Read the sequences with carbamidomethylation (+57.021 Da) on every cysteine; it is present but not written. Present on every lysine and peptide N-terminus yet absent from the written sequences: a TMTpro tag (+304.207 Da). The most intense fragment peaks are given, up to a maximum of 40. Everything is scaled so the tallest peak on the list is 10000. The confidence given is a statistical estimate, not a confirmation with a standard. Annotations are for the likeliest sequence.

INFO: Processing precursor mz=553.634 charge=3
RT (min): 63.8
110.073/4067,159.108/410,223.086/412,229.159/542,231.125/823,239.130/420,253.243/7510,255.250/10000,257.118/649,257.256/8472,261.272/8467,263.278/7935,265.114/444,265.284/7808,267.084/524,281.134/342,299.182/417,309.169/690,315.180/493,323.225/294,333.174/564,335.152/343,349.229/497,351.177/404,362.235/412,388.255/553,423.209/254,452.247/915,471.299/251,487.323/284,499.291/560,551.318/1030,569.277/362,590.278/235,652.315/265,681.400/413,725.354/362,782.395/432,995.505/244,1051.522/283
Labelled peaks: 569.277: y4+; 782.395: y7+; 995.505: y10+; 452.247: b1+; 551.318: b2+; 423.209: y3-NH3+; 487.323: b2-CH4SO+; 110.073: imm(H)
Putative IDs:
#1 M[+15.9949]VLAAAGGVEHQR: good
Modifications: oxidation on M1
Formula: C64[13C]7H120N20[15N]2O21S
Monoisotopic mass: 1657.8895 Da
Bond coverage: 5 of 12
Observed mass: 1657.880 Da
Order not shown by the fragments: G7-V9, E10-R13

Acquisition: Material from Cricetulus griseus was analysed. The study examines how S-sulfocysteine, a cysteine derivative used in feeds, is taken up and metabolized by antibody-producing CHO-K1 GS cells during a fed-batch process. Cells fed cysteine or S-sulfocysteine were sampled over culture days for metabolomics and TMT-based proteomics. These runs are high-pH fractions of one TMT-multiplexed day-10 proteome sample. Conditions of this sample: run type: fraction series; strain: CHO-K1 GS; material: cells; extract: tryptic peptides, high pH reversed-phase fraction; fraction: fraction 3. Proteins were digested with trypsin. Instrument | timsTOF Pro.